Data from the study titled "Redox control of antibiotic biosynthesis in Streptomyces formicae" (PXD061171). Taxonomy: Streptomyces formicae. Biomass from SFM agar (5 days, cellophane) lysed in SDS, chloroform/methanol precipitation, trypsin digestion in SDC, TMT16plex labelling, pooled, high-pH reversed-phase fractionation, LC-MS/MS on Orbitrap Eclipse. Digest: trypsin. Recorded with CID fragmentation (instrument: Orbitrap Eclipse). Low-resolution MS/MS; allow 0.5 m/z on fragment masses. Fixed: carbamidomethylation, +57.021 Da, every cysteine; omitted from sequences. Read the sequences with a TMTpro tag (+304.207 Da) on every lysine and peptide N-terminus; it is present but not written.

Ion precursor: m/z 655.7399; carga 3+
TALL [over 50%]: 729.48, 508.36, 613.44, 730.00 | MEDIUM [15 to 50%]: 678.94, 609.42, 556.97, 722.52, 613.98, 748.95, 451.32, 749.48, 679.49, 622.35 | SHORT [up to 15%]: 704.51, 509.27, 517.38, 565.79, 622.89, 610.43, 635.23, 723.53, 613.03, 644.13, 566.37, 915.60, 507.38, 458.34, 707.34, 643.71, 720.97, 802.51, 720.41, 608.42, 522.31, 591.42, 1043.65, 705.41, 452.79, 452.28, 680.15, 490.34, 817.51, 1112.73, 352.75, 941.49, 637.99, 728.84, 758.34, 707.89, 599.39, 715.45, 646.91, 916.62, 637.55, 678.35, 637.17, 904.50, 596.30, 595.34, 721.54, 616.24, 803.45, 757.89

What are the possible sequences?
VIPGMIQSILTGK
Estimated confidence: 0.99

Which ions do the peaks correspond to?
451.32 [y1 +K] | 508.36 [y2 +G] | 609.42 [y3 +T] | 722.52 [y4 +L] | 517.38 [b2 +VI] | 802.51 [b5 +PGM] | 915.60 [b6 +I] | 458.34 [b6(2+)] | 1043.65 [b7 +Q] | 522.31 [b7(2+)] | 565.79 [b8(2+) +S] | 622.35 [b9(2+) +I] | 678.94 [b10(2+) +L] | 729.48 [b11(2+) +T] | 490.34 [y2-H2O] | 591.42 [y3-H2O] | 704.51 [y4-H2O] | 817.51 [y5-H2O] | 556.97 [b8-H2O(2+)] | 613.44 [b9-H2O(2+)] | 720.41 [b11-H2O(2+)] | 748.95 [b12-H2O(2+)] | 452.28 [y1 iso1] | 509.27 [y2 iso1] | 610.43 [y3 iso1] | 723.53 [y4 iso1] | 803.45 [b5 iso1] | 916.62 [b6 iso1]

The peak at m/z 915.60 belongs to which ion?
The identity of the m/z 915.60 peak is b6: the first 6 residues (VIPGMI), charge 1+.

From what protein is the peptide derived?
Sugar ABC transporter, sugar-binding protein (KY5_1999c, A0A291Q6B2), residues 399 to 411.

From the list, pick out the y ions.
y1, y2, y3 and y4.

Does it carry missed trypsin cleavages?
No.